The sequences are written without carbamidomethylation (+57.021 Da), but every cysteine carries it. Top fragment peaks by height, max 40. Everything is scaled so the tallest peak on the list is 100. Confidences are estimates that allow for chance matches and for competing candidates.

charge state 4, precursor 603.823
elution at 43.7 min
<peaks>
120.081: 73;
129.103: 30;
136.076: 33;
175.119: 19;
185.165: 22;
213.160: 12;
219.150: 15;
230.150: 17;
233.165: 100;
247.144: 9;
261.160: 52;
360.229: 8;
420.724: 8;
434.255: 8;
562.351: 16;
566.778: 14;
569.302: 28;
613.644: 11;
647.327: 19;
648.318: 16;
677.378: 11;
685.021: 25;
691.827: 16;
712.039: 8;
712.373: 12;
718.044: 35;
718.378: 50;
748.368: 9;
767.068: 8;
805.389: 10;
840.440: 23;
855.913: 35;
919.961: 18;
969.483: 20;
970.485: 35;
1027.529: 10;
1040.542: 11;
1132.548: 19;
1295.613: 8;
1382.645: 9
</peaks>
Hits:
1. LFVLTKTNLSYYEYDKMKR - 0.99
Mods: none | Elemental formula: C112H174N26O31S | Calculated mass: 2411.2559 Da | Order taken from the database: M17-K18
Assignments: y1 175.119, y3 434.255, y4 562.351, y5 677.378, y6 840.440, y6²⁺ 420.724, y7 969.483, y8 1132.548, y8²⁺ 566.778, y9 1295.613, y10 1382.645, y10²⁺ 691.827, y11²⁺ 748.368, y12²⁺ 805.389, y13²⁺ 855.913, y14²⁺ 919.961, y14³⁺ 613.644, y15²⁺ 970.485, y15³⁺ 647.327, y16³⁺ 685.021, y17³⁺ 718.044, y18³⁺ 767.068, b2 261.160, b3 360.229, a2 233.165, VL-CO internal 185.165, VL internal 213.160, FV-CO internal 219.150, TK internal 230.150, FV internal 247.144, F immonium 120.081, Y immonium 136.076, y17³⁺+i 718.378

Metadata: Biological source: Homo sapiens. Enzyme used for proteolysis: trypsin. Fragmented by HCD.